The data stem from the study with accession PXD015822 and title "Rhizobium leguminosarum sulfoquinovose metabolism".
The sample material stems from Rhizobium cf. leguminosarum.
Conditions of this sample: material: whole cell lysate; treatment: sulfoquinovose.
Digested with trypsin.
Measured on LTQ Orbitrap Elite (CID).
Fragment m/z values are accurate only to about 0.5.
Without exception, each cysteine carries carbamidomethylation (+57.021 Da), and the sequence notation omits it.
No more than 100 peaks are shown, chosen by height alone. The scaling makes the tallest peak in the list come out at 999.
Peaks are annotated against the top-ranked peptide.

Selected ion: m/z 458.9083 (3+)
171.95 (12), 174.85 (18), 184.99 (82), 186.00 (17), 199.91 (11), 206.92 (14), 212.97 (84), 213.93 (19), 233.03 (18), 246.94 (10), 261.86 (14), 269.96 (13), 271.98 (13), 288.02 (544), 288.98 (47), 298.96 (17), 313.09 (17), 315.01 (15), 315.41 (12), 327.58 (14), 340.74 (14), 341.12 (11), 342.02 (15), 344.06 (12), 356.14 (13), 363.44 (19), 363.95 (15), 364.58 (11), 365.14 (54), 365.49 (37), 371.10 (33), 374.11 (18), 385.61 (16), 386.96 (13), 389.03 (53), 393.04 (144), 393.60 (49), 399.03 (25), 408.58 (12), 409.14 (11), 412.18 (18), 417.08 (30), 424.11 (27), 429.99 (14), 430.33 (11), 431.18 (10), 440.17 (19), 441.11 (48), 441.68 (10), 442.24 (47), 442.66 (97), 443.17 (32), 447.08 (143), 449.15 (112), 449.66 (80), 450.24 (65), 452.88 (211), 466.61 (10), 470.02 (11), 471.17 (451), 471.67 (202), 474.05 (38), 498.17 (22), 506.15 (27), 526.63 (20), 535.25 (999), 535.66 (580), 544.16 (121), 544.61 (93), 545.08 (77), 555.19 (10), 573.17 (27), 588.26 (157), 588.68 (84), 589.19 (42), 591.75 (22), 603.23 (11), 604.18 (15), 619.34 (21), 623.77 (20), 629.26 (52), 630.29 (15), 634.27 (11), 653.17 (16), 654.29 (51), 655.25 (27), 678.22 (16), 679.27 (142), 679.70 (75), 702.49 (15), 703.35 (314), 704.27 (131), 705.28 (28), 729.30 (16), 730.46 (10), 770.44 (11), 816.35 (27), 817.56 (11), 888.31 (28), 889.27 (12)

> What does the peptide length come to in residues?
Residue count: 12.

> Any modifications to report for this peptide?
Modifications to report: none.

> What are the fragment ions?
y2 = 288.02, y5 = 629.26, y7^2+ = 442.66, y8^2+ = 471.17, y10^2+ = 588.26, b10^2+ = 544.16, b4-NH3 = 417.08, b10-H2O^2+ = 535.25, y6^2+ or y10^3+ = 393.04, prec-H2O^3+ = 452.88, y5 iso1 = 630.29

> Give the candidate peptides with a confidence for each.
QASFGVRPEDLR 0.99

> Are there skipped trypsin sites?
No missed sites.